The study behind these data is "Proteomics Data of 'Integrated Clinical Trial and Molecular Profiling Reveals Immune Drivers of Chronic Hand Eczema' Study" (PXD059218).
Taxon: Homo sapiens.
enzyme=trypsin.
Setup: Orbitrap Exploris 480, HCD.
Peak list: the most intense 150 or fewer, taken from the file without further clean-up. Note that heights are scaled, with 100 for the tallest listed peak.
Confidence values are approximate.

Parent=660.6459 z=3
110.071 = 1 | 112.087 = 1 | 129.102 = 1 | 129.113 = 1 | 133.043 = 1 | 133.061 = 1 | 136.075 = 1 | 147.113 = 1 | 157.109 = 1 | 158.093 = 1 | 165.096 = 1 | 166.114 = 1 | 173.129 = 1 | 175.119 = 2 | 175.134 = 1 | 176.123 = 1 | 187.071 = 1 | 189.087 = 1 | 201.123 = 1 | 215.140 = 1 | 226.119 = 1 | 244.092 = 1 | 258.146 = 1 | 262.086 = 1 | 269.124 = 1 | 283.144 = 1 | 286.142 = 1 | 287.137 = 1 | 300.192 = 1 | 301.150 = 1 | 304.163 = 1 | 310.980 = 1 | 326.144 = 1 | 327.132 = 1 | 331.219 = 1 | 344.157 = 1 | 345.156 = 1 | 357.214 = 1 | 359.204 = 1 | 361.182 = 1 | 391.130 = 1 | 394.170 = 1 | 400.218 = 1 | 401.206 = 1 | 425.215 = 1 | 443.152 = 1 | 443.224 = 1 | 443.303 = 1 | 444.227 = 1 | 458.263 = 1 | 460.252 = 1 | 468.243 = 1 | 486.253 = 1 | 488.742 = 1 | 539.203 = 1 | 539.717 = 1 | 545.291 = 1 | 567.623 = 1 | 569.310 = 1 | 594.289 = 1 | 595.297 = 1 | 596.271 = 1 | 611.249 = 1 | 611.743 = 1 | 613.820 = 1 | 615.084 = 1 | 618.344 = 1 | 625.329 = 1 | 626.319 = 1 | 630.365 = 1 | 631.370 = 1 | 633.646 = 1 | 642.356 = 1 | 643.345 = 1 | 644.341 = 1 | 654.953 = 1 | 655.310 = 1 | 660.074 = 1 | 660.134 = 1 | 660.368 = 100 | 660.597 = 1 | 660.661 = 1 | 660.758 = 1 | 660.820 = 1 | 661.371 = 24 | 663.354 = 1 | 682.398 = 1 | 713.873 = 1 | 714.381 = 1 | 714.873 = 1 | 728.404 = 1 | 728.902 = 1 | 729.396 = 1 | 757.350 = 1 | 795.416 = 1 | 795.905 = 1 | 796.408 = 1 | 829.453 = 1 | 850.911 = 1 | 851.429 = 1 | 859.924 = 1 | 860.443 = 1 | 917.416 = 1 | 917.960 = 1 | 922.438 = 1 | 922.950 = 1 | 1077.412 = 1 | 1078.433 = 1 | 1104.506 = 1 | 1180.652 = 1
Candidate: M(ox)NEYTVHLGSDTLGDRR
P(correct): 99%
Modifications: oxidation on M1
Elemental formula: C81H130N26O30S
Monoisotopic mass: 1978.9167 Da
Error: -0.4 ppm
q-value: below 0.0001
Protein: Kallikrein-7 (KLK7, P49862)
Organism: Homo sapiens
Neutral mass: 1978.916 Da
Assignments: 110.071 [imm H] | 112.087 [imm R-NH3] | 129.113 [imm R] | 136.075 [imm Y] | 157.109 [y1-H2O] | 158.093 [y1-NH3] | 166.114 [y2²⁺] | 175.119 [y1] | 176.123 [y1 isotope] | 258.146 [LGS internal] | 262.086 [b2] | 286.142 [LGD internal] | 327.132 [b3-CH4SO] | 331.219 [y2] | 359.204 [y6²⁺] | 391.130 [b3] | 488.742 [y9²⁺] | 545.291 [y10²⁺] | 613.820 [y11²⁺] | 663.354 [y12²⁺] | 713.873 [y13²⁺] | 714.381 [y13²⁺ isotope] | 795.416 [y14²⁺] | 850.911 [y15-H2O²⁺] | 851.429 [y15-NH3²⁺] | 859.924 [y15²⁺]